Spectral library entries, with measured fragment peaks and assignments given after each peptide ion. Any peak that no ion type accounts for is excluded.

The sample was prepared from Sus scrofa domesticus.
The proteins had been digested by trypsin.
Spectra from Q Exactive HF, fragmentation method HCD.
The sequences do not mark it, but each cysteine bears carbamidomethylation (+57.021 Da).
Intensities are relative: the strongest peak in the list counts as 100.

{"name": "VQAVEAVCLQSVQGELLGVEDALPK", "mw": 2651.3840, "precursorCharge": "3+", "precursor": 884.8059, "mass_to_charge": [828.45,244.17,299.17,228.13,598.32,941.53,1240.68,697.39,672.36,857.42,315.13,1368.73,1351.71,402.18,398.24,1054.62,428.22,771.43,543.32,527.28,428.28,274.12,1167.58,581.29,1098.56,357.25,371.19,970.50,1449.78,226.16,399.22,211.11,680.37,246.13,282.15,370.25,580.31,242.15,1450.77], "ab": [100,80,48,46,38,36,35,34,25,20,17,17,16,16,16,15,15,15,14,14,12,12,11,11,11,11,11,10,10,9,9,9,8,7,7,7,7,6,6], "ion": ["y(8)","y(2)","b(3)","b(2)","b(6)","y(9)","y(12)","b(7)","y(6)","b(8)","int(QGE)","y(13)","y(13)-NH3","int(CLQ)","b(4)","y(10)","int(QAVE)","y(7)","y(5)","b(5)","y(4)","int(CL)","b(11)-H2O","b(6)-NH3","b(10)","y(3)","int(AVEA)","b(9)","y(14)-H2O","y(2)-H2O","int(VEAV)","b(2)-NH3","b(7)-NH3","int(CL-CO)","b(3)-NH3","a(4)","b(6)-H2O","int(LQ)","y(14)-NH3"]}
Confidence: confident

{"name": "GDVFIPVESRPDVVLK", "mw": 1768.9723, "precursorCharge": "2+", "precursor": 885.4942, "mass_to_charge": [1238.71,272.12,419.19,619.86,391.20,504.28,913.54,260.20,1351.80,147.11,244.13,233.16,532.28,197.13,1221.69,247.14,169.13,129.10,676.40,569.30,1042.59,1141.66,1312.65,219.15,130.09,1220.71,1499.87,261.16,1510.79,458.33,213.09,1498.85], "ab": [100,57,33,23,20,8,8,7,7,7,7,6,6,5,5,5,5,5,5,4,4,3,3,3,3,3,3,3,3,3,2,2], "ion": ["y(11)","b(3)","b(4)","y(11)(2+)","a(4)","a(5)","y(8)","y(2)","y(12)","y(1)","a(3)","int(FI-CO)","b(5)","int(PV)","y(11)-NH3","int(VF)","int(PV-CO)","y(1)-H2O","y(12)(2+)","int(PVESR)","y(9)","y(10)","b(12)","int(VF-CO)","y(1)-NH3","y(11)-H2O","y(13) 13C","int(FI)","b(14)","y(4)","int(PD)","y(13)"]}
Confidence: confident

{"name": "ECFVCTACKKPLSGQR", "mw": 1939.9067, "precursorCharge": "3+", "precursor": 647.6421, "mass_to_charge": [657.37,703.86,703.36,272.07,752.89,826.42,785.46,419.14,290.08,289.13,537.30,623.34,694.85,447.23,175.12,219.15,437.15,333.12,640.34,913.56,572.82,262.09,1144.64,641.64,493.15,329.19,518.21,641.97,417.23,560.32,320.19,247.15,173.09,257.20], "ab": [100,53,50,40,30,26,26,24,16,13,12,12,12,11,11,11,10,8,8,8,8,8,7,6,6,6,5,5,4,4,4,4,3,3], "ion": ["y(6)","y(12)(2+) 13C","y(12)(2+)","b(2)-H2O","y(13)(2+)","y(14)(2+)","y(7)","b(3)-H2O","b(2)","int(CK)","y(9)(2+)","y(11)(2+)","y(12)-NH3(2+)","y(4)","y(1)","int(FV-CO)","b(3)","int(CTA)","y(6)-NH3","y(8)","y(10)(2+)","a(2)","y(10)","precursor-H2O(3+)","int(CTAC)","y(6)(2+)","b(4)-H2O","precursor-NH3(3+)","int(CKK)","y(5)","y(6)-H2O(2+)","int(FV)","int(TA)","int(KK)"]}
Confidence: confident

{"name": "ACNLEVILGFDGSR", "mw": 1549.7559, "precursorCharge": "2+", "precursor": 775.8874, "mass_to_charge": [864.45,1092.56,751.37,638.29,963.53,319.17,232.07,346.12,1205.68,228.13,388.16,459.20,175.12,434.20,245.12,275.08,120.08,200.14,133.04], "ab": [100,82,75,74,73,63,42,37,33,29,19,19,19,17,14,14,13,13,9], "ion": ["y(8)","y(10)","y(7)","y(6)","y(9)","y(3)","b(2)","b(3)","y(11)","int(NL)","int(CNL)","b(4)","y(1)","y(4)","y(2)-NH3","int(CN)","immonium F","int(NL-CO)","immonium C(cam)"]}
Confidence: confident